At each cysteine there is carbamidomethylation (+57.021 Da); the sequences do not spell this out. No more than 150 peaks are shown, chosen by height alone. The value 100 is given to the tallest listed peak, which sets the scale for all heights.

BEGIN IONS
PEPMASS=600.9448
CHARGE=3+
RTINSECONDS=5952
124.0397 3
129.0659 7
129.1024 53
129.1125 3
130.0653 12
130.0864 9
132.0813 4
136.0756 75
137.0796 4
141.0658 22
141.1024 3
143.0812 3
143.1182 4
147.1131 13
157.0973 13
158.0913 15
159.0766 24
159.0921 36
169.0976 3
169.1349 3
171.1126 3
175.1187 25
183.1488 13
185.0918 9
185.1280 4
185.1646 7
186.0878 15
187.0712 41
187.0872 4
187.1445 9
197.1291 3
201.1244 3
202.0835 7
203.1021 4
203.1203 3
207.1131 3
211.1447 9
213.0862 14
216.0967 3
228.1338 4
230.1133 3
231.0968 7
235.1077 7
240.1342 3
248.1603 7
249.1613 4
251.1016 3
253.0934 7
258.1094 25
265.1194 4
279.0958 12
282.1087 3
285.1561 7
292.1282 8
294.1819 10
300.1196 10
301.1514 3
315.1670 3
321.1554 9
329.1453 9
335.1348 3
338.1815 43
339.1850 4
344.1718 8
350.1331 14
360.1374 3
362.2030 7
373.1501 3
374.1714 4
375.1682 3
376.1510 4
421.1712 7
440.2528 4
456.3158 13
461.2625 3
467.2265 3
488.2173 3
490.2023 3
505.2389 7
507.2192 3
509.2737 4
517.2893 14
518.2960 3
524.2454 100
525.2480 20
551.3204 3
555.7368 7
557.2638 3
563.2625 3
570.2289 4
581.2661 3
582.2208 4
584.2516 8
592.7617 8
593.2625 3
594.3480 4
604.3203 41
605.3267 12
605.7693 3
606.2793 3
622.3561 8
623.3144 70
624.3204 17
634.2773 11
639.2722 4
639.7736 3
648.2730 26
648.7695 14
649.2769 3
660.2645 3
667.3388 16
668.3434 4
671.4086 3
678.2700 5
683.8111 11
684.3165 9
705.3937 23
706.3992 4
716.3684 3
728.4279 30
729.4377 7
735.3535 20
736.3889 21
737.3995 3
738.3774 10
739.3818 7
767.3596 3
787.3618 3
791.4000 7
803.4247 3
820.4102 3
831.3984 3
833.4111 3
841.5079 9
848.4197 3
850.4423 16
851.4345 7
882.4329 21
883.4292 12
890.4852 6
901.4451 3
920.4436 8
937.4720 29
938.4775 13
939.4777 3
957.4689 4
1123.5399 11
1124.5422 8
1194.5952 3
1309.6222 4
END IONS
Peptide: GEAAYDAWSNLVGEYR (very strong, 99%)
Mods: none
Elemental formula: C80H113N21O27
Calculated monoisotopic mass: 1799.8115 Da
Precursor error: +0.6 ppm
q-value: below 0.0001
Precursor neutral mass: 1799.813 Da
Fragment annotation:
129.10,int. VG-CO
129.11,imm R
136.08,imm Y
137.08,imm Y M+1
143.08,int. AA
157.10,int. VG
158.09,y1-NH3
159.08,a2
159.09,imm W
175.12,y1
187.07,b2
202.08,int. SN
207.11,int. AY-CO
228.13,int. NL
230.11,a3
235.11,int. AY
251.10,int. YD-CO
258.11,b3
279.10,int. YD
301.15,a4
315.17,int. SNL
321.16,y2-NH3
329.15,b4
338.18,y2
339.19,y2 M+1
350.13,int. AYD
373.15,int. DAW
421.17,int. AAYD
467.23,y3
507.22,y4-NH3
524.25,y4
525.25,y4 M+1
623.31,y5
624.32,y5 M+1
660.26,b7-H2O
678.27,b7
833.41,y7-NH3
850.44,y7
920.44,y8-NH3
937.47,y8
938.48,y8 M+1
939.48,y8 M+2
1123.54,y9
1124.54,y9 M+1
1194.60,y10
1309.62,y11
Likely interfering peptide: IYNNITELIGNTPIVK/3 at m/z 601.34, with y1 147.11, y4 456.32, b4 505.24, y6 671.41, y7 728.43, y8 841.51, b7 848.42

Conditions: Sample: Streptococcus mutans serotype C. Streptococcus mutans wild type and deletion mutants of sortase A and the 4'-phosphopantetheinyl transferase Sfp were compared. These runs are the proteomes of cytoplasmic membrane preparations from each strain. The design tests how the gene deletions change the membrane proteome. The sample: material: cytoplasmic membrane; medium: Terleckyj defined medium; genotype: srtA deletion. Digestion was done with trypsin. Instrument used: Q Exactive HF.